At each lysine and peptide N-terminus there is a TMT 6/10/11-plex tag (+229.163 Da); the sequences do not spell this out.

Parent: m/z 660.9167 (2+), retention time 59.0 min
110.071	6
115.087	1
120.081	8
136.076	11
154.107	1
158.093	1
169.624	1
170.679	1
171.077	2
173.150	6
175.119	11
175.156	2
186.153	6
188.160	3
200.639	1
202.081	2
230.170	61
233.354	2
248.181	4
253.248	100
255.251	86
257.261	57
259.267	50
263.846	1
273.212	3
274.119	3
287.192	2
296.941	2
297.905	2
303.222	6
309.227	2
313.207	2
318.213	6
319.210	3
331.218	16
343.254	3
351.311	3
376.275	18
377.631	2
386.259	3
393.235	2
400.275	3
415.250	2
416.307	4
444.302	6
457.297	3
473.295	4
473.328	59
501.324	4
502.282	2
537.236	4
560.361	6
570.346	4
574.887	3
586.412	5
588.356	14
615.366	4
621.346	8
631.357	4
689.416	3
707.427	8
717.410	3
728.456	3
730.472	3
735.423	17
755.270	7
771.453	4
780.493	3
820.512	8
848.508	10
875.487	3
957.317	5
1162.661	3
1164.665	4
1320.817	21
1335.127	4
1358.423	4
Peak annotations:
376.275 y1 +K
473.328 y2 +P
586.412 y3 +L
820.512 y5 +SF
331.218 b1 +T
444.302 b2 +I
501.324 b3 +G
588.356 b4 +S
735.423 b5 +F
848.508 b6 +L
570.346 b4-H2O
717.410 b5-H2O
303.222 a1
416.307 a2
560.361 a4
707.427 a5
120.081 immonium F
230.170 cleaved tag
Proposed peptides:
* TIGSFLPK, 0.99
PTMs: only the fixed ones; Chemical formula: C57[13C]8H107N11[15N]2O15; Calculated monoisotopic mass: 1319.8219 Da; Precursor mass error: -2.3 ppm; Explained intensity: 34%; Bond coverage: 7 of 7; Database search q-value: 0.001; From protein: UDP-glucuronate decarboxylase (KIW84_074518, A0A9D4VSL6); Protein positions: 147-154; Protein's organism: Pisum sativum; Order not shown by the fragments: none

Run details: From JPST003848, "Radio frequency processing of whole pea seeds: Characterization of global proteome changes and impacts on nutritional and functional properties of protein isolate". organism=Lathyrus oleraceus subsp. oleraceus. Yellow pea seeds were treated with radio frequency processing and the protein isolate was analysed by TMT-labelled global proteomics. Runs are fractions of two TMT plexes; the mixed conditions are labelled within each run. Sample conditions: material: seed protein isolate. Proteins were cut into peptides with trypsin. For these measurements the instrument was Q Exactive.